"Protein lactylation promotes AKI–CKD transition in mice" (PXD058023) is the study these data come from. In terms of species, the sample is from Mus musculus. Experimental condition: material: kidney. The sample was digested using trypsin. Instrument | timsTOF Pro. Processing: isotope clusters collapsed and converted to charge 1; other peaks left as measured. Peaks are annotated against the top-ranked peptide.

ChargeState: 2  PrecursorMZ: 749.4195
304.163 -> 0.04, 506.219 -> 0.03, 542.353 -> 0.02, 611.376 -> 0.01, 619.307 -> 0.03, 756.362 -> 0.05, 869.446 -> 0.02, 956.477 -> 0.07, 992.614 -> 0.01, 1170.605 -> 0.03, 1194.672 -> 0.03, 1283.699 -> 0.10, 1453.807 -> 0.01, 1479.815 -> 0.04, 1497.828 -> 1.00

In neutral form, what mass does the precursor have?
(m/z − 1.00728) × 2 = 1496.824 Da.

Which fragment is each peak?
  1497.828 precursor
  1283.699 y10
  956.477 y8
  756.362 y6
  304.163 y2
  1170.605 y9
  1194.672 b10
  619.307 y5
  506.219 y4
  869.446 y7
  542.353 b4
  992.614 b8
  611.376 b5-H2O

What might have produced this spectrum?
TILK(hib)SIHLSDER 0.90